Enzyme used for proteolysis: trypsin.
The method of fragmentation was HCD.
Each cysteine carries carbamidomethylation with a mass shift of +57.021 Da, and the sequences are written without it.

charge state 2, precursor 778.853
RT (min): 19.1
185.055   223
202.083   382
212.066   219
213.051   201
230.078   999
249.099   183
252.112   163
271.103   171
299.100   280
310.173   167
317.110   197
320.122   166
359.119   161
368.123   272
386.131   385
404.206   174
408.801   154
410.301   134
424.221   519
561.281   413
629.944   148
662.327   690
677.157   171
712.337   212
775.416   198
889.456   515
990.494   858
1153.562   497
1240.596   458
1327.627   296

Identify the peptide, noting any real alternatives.
DNSSYTNITHNYK
Assignment confidence: 99%

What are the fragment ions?
ion	m/z
y2	310.173
y3	424.221
y4	561.281
y5	662.327
y6	775.416
y7	889.456
y8	990.494
y9	1153.562
y10	1240.596
y11	1327.627
b2	230.078
b3	317.110
y12-H2O++	712.337
b2-H2O	212.066
b2-NH3	213.051
b3-H2O	299.100
b4-H2O	386.131
a2	202.083
int. HN	252.112

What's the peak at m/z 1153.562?
At m/z 1153.562 the ion is y9, which denotes the last 9 residues (YTNITHNYK), charge 1+.

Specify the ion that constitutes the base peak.
What appears at m/z 230.078 is b2, namely the first 2 residues (DN), charge 1+.

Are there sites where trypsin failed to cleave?
Zero missed sites.

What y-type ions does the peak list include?
y2, y3, y4, y5, y6, y7, y8, y9, y10 and y11.